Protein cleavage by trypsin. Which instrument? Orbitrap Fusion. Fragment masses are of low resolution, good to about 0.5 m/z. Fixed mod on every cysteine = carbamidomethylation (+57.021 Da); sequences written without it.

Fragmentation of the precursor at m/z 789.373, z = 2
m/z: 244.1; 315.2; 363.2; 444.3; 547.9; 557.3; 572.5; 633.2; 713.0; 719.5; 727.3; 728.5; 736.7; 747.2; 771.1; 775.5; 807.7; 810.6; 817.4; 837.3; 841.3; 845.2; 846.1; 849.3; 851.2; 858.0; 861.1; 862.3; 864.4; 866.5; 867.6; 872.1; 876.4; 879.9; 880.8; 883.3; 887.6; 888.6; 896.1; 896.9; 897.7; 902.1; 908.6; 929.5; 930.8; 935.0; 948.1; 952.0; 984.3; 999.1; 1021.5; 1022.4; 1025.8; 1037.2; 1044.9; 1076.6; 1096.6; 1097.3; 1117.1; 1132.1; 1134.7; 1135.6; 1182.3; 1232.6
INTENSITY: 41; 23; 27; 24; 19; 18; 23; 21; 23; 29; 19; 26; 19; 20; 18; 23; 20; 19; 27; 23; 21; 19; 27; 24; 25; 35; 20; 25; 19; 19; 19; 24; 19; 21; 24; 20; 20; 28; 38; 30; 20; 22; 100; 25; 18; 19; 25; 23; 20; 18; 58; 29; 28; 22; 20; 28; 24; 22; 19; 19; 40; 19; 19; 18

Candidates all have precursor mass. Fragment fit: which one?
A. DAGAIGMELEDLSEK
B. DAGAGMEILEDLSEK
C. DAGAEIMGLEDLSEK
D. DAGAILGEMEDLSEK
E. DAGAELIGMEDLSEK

Which one? E, DAGAELIGMEDLSEK. Per candidate, the matched b and y ions number 4 for A, 4 for B, 8 for C, 7 for D and 11 for E.

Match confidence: almost certain, 99%
Assignments:
363.2: y3+
851.2: y7+
908.6: y8+
1021.5: y9+
1134.7: y10+
244.1: b3+
315.2: b4+
444.3: b5+
557.3: b6+
727.3: b8+
1022.4: y9+ isotope
1135.6: y10+ isotope